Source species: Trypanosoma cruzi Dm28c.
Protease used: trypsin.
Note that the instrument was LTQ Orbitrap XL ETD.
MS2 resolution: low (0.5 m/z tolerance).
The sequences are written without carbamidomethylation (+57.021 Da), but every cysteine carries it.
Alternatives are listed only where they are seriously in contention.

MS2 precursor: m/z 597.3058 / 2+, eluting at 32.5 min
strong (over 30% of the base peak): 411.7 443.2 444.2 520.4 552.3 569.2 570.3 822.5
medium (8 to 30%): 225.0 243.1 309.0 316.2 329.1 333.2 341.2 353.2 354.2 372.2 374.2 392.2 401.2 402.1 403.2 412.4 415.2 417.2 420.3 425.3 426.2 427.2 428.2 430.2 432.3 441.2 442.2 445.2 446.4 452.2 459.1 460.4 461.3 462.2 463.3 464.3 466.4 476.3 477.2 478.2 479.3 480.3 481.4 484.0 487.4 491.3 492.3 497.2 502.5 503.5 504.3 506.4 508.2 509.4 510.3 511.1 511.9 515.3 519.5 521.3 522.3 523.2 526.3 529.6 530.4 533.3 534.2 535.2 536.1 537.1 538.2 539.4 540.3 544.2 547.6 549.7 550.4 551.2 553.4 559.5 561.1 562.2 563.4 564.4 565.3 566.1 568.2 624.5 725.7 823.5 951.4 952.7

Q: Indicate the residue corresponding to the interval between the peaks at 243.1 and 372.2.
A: The peaks are 129.1 apart, matching glutamate (E) with residue mass 129.0.

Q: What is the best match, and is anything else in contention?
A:
* ELEPTSGYVAK (0.99)

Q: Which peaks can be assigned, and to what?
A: 243.1 b2+ | 354.2 b3-H2O+ | 372.2 b3+ | 411.7 y8++ | 480.3 y4+ | 552.3 b5-H2O+ | 553.4 b5-H2O+ isotope | 570.3 b5+ | 624.5 y6+ | 822.5 y8+ | 823.5 y8+ isotope | 951.4 y9+